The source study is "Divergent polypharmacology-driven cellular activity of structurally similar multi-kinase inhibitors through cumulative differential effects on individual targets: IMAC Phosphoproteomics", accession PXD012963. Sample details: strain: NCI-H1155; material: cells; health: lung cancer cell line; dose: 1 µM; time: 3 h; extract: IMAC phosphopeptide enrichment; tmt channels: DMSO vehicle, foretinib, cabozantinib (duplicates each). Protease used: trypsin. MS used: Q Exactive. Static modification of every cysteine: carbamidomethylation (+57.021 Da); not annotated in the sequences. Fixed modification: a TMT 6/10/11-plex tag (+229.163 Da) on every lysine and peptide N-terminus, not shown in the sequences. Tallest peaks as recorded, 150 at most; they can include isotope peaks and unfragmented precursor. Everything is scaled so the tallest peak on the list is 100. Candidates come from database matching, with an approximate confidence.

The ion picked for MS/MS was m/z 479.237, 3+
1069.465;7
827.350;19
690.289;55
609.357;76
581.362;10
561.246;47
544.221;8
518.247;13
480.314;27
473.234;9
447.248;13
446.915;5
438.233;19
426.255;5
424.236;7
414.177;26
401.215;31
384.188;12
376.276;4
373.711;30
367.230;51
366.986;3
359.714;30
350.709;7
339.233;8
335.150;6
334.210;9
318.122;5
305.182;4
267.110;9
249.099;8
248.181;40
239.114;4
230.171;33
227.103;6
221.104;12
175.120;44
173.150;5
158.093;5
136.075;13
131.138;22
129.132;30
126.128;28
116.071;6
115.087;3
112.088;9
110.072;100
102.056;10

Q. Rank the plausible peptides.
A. HLEHECPER
P(correct): 0.99
Lower-ranked matches: none

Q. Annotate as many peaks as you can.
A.
ion	m/z
y1	175.120
y3	401.215
y4	561.246
y5	690.289
y6	827.350
y6 2+	414.177
y8	1069.465
b1	367.230
b3	609.357
b3 2+	305.182
b4 2+	373.711
b5 2+	438.233
b6 2+	518.247
y1-NH3	158.093
y3-NH3	384.188
y4-NH3	544.221
a1	339.233
a3	581.362
precursor-H2O 3+	473.234
PE internal	227.103
EH-CO internal	239.114
EH-H2O internal	249.099
EH internal	267.110
immonium E	102.056
immonium H	110.072
immonium R-NH3	112.088
whole tag	230.171
reporter	126.128
reporter	129.132
reporter	131.138